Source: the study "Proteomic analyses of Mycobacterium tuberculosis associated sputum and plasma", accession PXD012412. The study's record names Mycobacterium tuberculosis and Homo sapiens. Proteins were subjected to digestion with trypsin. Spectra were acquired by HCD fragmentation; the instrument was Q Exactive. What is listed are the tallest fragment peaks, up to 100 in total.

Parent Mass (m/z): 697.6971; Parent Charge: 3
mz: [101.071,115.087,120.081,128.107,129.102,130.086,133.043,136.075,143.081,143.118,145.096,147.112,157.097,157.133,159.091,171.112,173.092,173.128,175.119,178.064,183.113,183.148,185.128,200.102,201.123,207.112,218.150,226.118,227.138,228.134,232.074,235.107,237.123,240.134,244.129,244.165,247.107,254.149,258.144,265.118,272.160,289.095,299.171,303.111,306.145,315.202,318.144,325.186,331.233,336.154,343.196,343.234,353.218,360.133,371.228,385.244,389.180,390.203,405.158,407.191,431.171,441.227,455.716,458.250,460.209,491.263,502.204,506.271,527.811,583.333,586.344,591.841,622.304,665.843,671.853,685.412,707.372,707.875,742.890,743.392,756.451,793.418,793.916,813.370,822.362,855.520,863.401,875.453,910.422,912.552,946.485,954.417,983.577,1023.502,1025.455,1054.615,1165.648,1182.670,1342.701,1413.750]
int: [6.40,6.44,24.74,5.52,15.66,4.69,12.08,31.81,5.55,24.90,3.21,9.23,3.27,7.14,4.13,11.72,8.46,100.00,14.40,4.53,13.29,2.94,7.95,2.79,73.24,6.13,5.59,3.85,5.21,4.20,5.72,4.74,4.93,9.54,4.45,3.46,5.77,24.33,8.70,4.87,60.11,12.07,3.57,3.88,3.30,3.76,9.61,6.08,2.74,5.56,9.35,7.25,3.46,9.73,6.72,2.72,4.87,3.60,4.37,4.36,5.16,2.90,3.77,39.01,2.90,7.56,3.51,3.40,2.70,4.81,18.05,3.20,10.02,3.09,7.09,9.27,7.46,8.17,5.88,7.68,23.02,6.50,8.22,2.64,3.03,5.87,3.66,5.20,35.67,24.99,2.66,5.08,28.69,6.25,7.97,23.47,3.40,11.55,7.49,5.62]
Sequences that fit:
1) SLAAYTAAC[Carbamidomethyl]QAAGVAVKPWR (99%)
Formula: C93H147N27O26S
Error: -1.7 ppm
Explained intensity: 76%
Protein match: IgGFc-binding protein (FCGBP, Q9Y6R7)
Assignments:
175.119  y1+
458.250  y3+
586.344  y4+
685.412  y5+
756.451  y6+
855.520  y7+
983.577  y9+
1054.615  y10+
527.811  y10++
1182.670  y11+
591.841  y11++
1342.701  y12+
671.853  y12++
1413.750  y13+
707.372  y13++
742.890  y14++
793.418  y15++
201.123  b2+
272.160  b3+
343.196  b4+
441.227  y3-NH3+
1165.648  y11-NH3+
583.333  y11-NH3++
183.113  b2-H2O+
254.149  b3-H2O+
325.186  b4-H2O+
173.128  a2+
244.165  a3+
315.202  a4+
115.087  int AA-CO
129.102  int GV-CO
143.081  int AA
143.118  int VA-CO
145.096  int TA-CO
157.097  int GV
157.133  int LA-CO
171.112  int VA
173.092  int TA
185.128  int LA
200.102  int QA
207.112  int AY-CO
226.118  int TAA-H2O
228.134  int AGV
232.074  int AC[Carbamidomethyl]
235.107  int AY
237.123  int YT-CO
244.129  int TAA
247.107  int YT-H2O
265.118  int YT
289.095  int C[Carbamidomethyl]Q
299.171  int AAGV
303.111  int AAC[Carbamidomethyl]
306.145  int AAY
318.144  int AYT-H2O
336.154  int AYT
360.133  int AC[Carbamidomethyl]Q
407.191  int AAYT
431.171  int AAC[Carbamidomethyl]Q
101.071  imm. Q
133.043  imm. C(cam)
136.075  imm. Y
159.091  imm. W
707.875  y13++ isotope
743.392  y14++ isotope
793.916  y15++ isotope